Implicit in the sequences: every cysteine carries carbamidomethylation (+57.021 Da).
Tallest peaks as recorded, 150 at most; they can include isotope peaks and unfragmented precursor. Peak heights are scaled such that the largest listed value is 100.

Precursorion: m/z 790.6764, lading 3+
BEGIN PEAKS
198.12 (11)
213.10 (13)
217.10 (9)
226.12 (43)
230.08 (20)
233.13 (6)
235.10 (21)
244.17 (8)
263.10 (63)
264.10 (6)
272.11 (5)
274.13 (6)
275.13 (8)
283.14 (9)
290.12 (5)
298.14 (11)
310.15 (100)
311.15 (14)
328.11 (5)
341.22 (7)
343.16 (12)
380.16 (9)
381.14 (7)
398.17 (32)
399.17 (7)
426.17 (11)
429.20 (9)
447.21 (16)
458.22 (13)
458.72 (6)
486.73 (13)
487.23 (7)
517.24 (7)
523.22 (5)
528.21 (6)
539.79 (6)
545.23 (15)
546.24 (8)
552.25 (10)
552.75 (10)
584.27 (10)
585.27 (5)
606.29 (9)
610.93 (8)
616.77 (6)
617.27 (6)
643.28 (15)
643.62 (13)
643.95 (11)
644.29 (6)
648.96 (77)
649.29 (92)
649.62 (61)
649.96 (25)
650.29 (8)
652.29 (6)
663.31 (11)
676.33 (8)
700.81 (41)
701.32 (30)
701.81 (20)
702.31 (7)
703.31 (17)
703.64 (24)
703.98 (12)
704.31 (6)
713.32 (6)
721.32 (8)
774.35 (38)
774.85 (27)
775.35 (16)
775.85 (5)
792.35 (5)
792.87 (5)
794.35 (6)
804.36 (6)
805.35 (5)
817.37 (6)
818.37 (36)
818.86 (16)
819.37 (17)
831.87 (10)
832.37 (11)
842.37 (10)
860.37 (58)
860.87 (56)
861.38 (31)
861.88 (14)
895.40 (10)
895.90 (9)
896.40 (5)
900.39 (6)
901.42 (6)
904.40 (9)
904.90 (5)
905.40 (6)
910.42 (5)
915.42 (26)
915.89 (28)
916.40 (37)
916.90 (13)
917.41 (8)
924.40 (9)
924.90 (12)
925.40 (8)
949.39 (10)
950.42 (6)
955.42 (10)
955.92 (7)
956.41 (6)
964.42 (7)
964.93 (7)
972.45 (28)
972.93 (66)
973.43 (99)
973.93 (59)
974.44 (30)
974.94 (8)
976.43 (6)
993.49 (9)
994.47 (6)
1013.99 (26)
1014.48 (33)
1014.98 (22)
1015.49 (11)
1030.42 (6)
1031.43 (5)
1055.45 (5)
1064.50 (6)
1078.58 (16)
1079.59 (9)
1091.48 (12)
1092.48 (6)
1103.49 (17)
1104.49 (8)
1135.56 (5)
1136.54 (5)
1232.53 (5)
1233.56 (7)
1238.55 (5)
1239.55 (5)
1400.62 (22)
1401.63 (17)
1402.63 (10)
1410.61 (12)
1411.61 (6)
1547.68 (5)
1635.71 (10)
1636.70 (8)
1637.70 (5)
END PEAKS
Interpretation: FDYPQGDFPAEMGPPHHHPGH [confident]
Share of listed intensity explained: 70% | Bonds covered: 17 of 20 | Residues the ladder does not order: F1-D2, G20-H21
Fragment matches:
198.12 → internal PQ-CO
213.10 → y2
226.12 → internal PQ
235.10 → a2
263.10 → b2
264.10 → b2 M+1
275.13 → internal HH
283.14 → internal PQG
298.14 → internal PAE
310.15 → y3
311.15 → y3 M+1
398.17 → a3
399.17 → a3 M+1
426.17 → b3
429.20 → y4-H2O
447.21 → y4
458.22 → y8²⁺
458.72 → y8²⁺ M+1
486.73 → y9²⁺
487.23 → y9²⁺ M+1
523.22 → b4
545.23 → internal PQGDF
546.24 → internal PQGDF M+1
552.25 → y10²⁺
552.75 → y10²⁺ M+1
584.27 → y5
585.27 → y5 M+1
606.29 → internal PPHHH
616.77 → y11²⁺
617.27 → y11²⁺ M+1
643.28 → y12-H2O²⁺
648.96 → y18³⁺
649.29 → y18³⁺ M+1
649.62 → y18³⁺ M+2
649.96 → y18³⁺ M+3
652.29 → y12²⁺
663.31 → internal PHHHPG
700.81 → y13²⁺
701.32 → y13²⁺ M+1
701.81 → y13²⁺ M+2
702.31 → y13²⁺ M+3
703.31 → y19³⁺
703.64 → y19³⁺ M+1
703.98 → y19³⁺ M+2
704.31 → y19³⁺ M+3
721.32 → y6
774.35 → y14²⁺
774.85 → y14²⁺ M+1
775.35 → y14²⁺ M+2
775.85 → y14²⁺ M+3
831.87 → y15²⁺
832.37 → y15²⁺ M+1
860.37 → y16²⁺
860.87 → y16²⁺ M+1
861.38 → y16²⁺ M+2
861.88 → y16²⁺ M+3
915.42 → y8
915.89 → y17-NH3²⁺
924.40 → y17²⁺
924.90 → y17²⁺ M+1
925.40 → y17²⁺ M+2
964.42 → y18-NH3²⁺
964.93 → y18-NH3²⁺ M+1
972.45 → y9
972.93 → y18²⁺
973.43 → y18²⁺ M+1
973.93 → y18²⁺ M+2
974.44 → y18²⁺ M+3
1103.49 → y10
1104.49 → y10 M+1
1232.53 → y11
1400.62 → y13
1401.63 → y13 M+1
1402.63 → y13 M+2
1547.68 → y14

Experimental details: The sample was taken from Homo sapiens. Fragmentation mode: HCD.